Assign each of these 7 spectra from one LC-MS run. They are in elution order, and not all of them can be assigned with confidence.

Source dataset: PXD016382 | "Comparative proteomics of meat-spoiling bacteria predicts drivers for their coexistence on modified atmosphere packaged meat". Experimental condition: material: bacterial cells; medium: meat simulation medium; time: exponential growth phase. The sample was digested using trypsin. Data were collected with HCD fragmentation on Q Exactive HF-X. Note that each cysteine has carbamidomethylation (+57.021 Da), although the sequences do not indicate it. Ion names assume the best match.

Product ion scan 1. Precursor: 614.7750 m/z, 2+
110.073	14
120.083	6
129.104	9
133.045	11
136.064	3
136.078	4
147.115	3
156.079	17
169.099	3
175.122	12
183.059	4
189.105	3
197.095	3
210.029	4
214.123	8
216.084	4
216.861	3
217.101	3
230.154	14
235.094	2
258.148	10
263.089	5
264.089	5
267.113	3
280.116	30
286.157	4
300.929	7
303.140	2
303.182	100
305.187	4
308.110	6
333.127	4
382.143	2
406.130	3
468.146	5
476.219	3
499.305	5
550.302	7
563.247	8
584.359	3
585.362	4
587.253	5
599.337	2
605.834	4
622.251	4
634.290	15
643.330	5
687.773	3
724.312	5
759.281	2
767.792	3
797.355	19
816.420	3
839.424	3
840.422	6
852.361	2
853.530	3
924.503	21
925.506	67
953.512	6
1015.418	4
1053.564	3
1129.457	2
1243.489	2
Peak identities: immonium Y at 136.078, y1 at 175.122, b2-NH3 at 197.095, b2 at 214.123, y2-H2O at 286.157, y4 at 476.219, y5 at 563.247, y6 at 634.290, y7 at 797.355, y8 at 1015.418, y9 at 1129.457
Candidates, best first:
#1 VNW(+31.99)YASGDER | 0.40
#2 something else | 0.60

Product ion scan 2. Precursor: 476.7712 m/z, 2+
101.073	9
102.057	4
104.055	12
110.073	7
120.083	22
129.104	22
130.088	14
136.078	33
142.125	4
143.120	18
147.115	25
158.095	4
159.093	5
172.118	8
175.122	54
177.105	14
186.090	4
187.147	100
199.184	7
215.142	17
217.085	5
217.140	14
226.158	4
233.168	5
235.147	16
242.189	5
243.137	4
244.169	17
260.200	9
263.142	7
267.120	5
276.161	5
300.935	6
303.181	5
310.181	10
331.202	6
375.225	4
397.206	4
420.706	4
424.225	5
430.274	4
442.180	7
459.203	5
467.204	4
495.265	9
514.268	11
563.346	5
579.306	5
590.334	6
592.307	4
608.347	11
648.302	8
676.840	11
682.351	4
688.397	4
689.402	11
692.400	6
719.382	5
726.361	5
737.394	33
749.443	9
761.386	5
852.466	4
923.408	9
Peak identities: immonium E at 102.057, y1-H2O at 129.104, y1-NH3 at 130.088, immonium Y at 136.078, y1 at 147.115, a2 at 187.147, b2 at 215.142, y2 at 310.181, y3 at 424.225, y4 at 495.265, y5 at 608.347, y6-H2O at 719.382, y6 at 737.394
Candidates, best first:
#1 TIELANYK as its M+1 isotope | 0.99
Modifications: none | Calculated mass: 950.5073 Da | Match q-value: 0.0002 | Species: Brochothrix thermosphacta | Residues whose order the peaks leave open: T1-I2

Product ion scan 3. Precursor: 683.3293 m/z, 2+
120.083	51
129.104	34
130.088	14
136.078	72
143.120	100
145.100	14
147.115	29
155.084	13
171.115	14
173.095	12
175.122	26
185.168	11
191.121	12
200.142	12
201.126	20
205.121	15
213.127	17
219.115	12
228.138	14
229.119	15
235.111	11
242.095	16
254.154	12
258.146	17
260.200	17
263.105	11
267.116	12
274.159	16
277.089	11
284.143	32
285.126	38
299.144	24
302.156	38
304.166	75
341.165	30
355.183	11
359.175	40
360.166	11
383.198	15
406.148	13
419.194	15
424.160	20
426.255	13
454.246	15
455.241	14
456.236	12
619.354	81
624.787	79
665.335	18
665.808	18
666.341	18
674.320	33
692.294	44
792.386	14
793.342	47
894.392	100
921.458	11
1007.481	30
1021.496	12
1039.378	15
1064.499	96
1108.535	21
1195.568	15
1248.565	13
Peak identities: int. GI-CO at 143.120, int. GI at 171.115, y1 at 175.122, a2 at 274.159, b2-H2O at 284.143, b2 at 302.156, y2 at 304.166, b3-H2O at 341.165, b3 at 359.175, y3 at 419.194, b4-H2O at 454.246, y11-H2O²⁺ at 624.787, precursor-H2O²⁺ at 674.320, y6 at 692.294, y7 at 793.342, y8 at 894.392, y9 at 1007.481, y10 at 1064.499, y11-H2O at 1248.565
Candidates, best first:
#1 VW(+15.99)GITTGTDDER | 0.75
#2 something else | 0.25

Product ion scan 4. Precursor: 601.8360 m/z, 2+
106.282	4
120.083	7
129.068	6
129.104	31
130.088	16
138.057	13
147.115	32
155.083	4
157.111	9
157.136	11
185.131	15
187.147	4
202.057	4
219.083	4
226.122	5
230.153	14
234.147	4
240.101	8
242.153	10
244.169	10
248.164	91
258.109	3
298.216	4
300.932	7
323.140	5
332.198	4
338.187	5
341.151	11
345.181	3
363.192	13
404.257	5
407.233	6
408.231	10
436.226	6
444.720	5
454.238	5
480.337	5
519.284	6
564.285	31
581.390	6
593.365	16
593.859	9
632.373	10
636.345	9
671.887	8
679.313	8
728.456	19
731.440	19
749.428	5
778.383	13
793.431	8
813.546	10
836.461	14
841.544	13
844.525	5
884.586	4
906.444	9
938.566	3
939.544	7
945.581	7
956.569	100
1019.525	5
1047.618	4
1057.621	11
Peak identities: y1-H2O at 129.104, y1-NH3 at 130.088, y1 at 147.115, a3 at 226.122, y2 at 244.169, y3 at 407.233, b5-H2O at 436.226, b5 at 454.238, y5 at 636.345, y6 at 749.428, y7 at 836.461
Candidates, best first:
#1 D(-18.01)GVISLTQYPK | 0.35
#2 something else | 0.65

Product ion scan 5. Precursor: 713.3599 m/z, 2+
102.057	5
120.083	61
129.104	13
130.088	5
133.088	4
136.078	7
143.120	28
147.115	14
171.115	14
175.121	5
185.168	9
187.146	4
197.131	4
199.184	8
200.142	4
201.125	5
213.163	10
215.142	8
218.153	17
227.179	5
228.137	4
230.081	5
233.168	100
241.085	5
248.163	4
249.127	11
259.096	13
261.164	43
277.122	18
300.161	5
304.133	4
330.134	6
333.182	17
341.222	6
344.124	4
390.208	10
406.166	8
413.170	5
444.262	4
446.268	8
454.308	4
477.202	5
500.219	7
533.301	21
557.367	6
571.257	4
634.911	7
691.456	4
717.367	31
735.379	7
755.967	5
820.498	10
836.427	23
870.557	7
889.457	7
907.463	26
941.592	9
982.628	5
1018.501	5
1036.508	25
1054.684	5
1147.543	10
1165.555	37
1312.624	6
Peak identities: immonium E at 102.057, immonium F at 120.083, y1-H2O at 129.104, y1-NH3 at 130.088, y1 at 147.115, y2-H2O at 200.142, y2-NH3 at 201.125, y2 at 218.153, a2 at 233.168, int. EE-H2O at 241.085, int. FE-CO at 249.127, int. EE at 259.096, b2 at 261.164, int. FE at 277.122, int. IDA at 300.161, int. TW(+15.99) at 304.133, int. EEA at 330.134, y3 at 333.182, b3 at 390.208, int. FEE at 406.166, y4 at 446.268, int. FEEA at 477.202, y5 at 533.301, y6-H2O at 717.367, y6 at 735.379, y7 at 836.427, y8-H2O at 889.457, y8 at 907.463, y9-H2O at 1018.501, y9 at 1036.508, y10-H2O at 1147.543, y10 at 1165.555, y11 at 1312.624
Candidates, best first:
#1 LFEEATW(+15.99)SIDAK | 0.90
Modifications: oxidation on W7 | Calculated mass: 1424.6824 Da | Precursor error: +16.0 ppm | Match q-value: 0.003 | Residues whose order the peaks leave open: none

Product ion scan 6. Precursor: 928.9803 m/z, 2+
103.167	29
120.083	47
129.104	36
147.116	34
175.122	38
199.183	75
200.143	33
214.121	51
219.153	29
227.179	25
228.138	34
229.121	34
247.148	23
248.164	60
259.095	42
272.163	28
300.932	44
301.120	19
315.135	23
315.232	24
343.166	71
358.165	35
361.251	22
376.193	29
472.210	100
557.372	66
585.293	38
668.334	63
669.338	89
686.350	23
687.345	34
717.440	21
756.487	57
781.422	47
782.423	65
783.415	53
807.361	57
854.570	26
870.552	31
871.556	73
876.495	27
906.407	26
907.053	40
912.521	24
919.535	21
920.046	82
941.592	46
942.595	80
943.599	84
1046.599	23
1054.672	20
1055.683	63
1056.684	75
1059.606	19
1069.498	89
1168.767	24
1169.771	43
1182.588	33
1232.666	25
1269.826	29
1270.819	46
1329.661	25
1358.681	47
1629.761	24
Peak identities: immonium F at 120.083, y1 at 175.122, a2 at 219.153, b2 at 247.148, b3 at 376.193, y8 at 876.495, y10 at 1046.599, y12 at 1232.666
Candidates, best first:
#1 FVEFTGEGLATLTLSDR as its M+1 isotope | 0.70
#2 something else | 0.30

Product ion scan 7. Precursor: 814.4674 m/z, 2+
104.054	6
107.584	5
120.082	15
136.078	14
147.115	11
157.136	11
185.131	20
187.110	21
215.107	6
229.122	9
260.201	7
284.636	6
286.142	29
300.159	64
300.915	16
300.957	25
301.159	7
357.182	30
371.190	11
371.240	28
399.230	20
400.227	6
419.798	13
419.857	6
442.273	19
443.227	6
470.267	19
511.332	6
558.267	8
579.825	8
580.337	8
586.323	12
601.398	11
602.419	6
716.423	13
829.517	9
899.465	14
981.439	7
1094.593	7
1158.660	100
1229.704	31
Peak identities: none
Candidates, best first: no confident match